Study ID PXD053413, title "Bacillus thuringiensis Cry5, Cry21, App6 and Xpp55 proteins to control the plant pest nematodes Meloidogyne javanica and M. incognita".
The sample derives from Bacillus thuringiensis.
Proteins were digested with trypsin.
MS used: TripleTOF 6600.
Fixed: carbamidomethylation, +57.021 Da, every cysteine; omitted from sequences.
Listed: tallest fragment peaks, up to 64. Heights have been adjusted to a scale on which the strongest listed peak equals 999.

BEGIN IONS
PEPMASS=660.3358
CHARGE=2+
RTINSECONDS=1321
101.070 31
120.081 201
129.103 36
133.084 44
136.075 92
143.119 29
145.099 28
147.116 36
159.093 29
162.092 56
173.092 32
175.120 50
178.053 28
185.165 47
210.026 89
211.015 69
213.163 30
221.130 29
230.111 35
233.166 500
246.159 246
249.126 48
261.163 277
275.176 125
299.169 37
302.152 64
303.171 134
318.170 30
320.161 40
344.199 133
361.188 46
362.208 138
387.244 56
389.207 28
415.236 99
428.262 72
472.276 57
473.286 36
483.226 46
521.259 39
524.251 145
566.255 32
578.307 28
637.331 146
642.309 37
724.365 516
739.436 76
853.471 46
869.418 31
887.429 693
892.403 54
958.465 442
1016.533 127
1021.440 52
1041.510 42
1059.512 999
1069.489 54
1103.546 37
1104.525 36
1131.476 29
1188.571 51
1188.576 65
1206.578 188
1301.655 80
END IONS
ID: IFTAYSLYDAR (near certain)
Molecular formula: C62H90N14O18; Explained intensity: 74%; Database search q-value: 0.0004; Observed mass: 1318.657 Da; Residues the ladder does not order: none
What each peak is:
- y9, 1059.512
- y7, 887.429
- y6, 724.365
- a2, 233.166
- y8, 958.465
- b2, 261.163
- y2, 246.159
- imm. F, 120.081
- y10, 1206.578
- y5, 637.331
- y4, 524.251
- b3, 362.208
- b3-18, 344.199
- b4-18, 415.236
- imm. Y, 136.075
- int(FTA-18), 302.152
- y10-18, 1188.571
- y1, 175.120
- int(FT), 249.126
- int(FTAY), 483.226
- y3, 361.188
- y9-18, 1041.510
- int(FTA), 320.161
- y9-18^2, 521.259
- int(TA), 173.092
- y7-18, 869.418
- int(FT-28), 221.130
- b5-18, 578.307
- int(TA-28), 145.099